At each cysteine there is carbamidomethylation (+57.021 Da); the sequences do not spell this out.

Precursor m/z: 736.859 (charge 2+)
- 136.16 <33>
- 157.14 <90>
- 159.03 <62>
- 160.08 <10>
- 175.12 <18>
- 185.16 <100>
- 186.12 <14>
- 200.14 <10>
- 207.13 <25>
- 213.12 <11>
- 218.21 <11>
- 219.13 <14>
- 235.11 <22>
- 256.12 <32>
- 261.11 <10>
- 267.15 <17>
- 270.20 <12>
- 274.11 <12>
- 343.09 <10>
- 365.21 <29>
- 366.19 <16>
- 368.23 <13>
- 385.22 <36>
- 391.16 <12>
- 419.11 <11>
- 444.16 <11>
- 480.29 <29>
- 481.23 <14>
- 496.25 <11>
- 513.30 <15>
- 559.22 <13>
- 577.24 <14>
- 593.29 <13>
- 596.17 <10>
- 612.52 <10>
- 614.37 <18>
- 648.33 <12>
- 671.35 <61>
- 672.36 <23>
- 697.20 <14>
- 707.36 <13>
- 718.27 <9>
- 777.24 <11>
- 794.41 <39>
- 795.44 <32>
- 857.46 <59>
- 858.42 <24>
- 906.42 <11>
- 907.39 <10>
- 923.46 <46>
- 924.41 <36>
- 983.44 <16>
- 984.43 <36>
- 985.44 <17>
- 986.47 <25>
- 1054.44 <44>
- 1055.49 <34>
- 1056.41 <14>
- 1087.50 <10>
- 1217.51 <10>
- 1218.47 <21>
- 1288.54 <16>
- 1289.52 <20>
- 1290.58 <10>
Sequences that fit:
1. AIAYMESNIDFAK [99%]
Chemical formula: C66H101N15O21S | Calculated monoisotopic mass: 1471.7017 Da | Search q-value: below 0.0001 | Protein: Protein RecA (recA, Q111E0) | Residues: 308-320 | Organism: Trichodesmium erythraeum | Measured neutral mass: 1471.703 Da
Fragment assignments: y2 at 218.21 | y3 at 365.21 | y4 at 480.29 | y5 at 593.29 | y6 at 707.36 | y7 at 794.41 | y8 at 923.46 | y9 at 1054.44 | y10 at 1217.51 | y11 at 1288.54 | b2 at 185.16 | b3 at 256.12 | b4 at 419.11 | y2-H2O at 200.14 | y8-NH3 at 906.42 | a2 at 157.14 | a4 at 391.16 | imm. Y at 136.16 | y9 iso1 at 1055.49

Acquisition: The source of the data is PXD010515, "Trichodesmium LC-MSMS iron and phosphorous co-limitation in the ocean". The origin of the sample is Trichodesmium erythraeum IMS101. Sample details: strain: IMS101. Digestion was done with trypsin. Run on Orbitrap Fusion. Fragments were measured at unit resolution, so match them within 0.5 m/z.